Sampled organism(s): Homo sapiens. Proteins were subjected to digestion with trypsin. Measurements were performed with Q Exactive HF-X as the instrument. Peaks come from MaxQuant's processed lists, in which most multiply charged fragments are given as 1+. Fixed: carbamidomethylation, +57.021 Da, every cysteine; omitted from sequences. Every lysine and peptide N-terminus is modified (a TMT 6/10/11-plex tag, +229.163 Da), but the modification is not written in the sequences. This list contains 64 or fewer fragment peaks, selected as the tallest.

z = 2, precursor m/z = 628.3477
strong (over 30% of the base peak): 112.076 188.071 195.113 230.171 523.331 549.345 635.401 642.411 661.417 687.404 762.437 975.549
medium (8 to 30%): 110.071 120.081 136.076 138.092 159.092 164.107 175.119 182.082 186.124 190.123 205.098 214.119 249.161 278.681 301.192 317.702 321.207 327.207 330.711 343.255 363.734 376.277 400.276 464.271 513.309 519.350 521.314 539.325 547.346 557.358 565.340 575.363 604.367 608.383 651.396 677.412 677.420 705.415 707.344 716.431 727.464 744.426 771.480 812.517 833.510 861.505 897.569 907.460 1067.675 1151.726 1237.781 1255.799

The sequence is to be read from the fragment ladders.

Precursor at m/z 628.3477 and 2+, hence neutral mass 1254.681 Da.

b series, N-terminal end first, starting from the mass of a proton (1.007):
b1 343.255: +342.248 = L/I with the terminal +229.16
b2 400.276: +57.021 = G
b3 547.346: +147.070 = F
b4 604.367: +57.021 = G
b5 705.415: +101.048 = T
b6 762.437: +57.022 = G
b7 861.505: +99.068 = V
b8 975.549: +114.044 = N
(MH+ - H2O) less the final b ion: 262.13 = a gap that could be V + Y

Reading, N- to C-terminus: LGFGTGVN<gap 262.13> (unresolved stretches are given as masses). Leu and Ile weigh the same, so both are written L.

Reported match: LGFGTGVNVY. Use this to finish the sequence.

- VY: calculated 262.132, observed 262.13
The peptide's calculated mass is 1254.681 Da.

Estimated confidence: 99%
Fragment ions:
- y1, 182.082
- b1, 343.255
- b2, 400.276
- b3, 547.346
- b4, 604.367
- b5, 705.415
- b6, 762.437
- b7, 861.505
- b8, 975.549
- b5-H2O, 687.404
- b6-H2O, 744.426
- a3, 519.350
- a5, 677.420
- a7, 833.510
- immonium F, 120.081
- immonium Y, 136.076
- tag ion, 230.171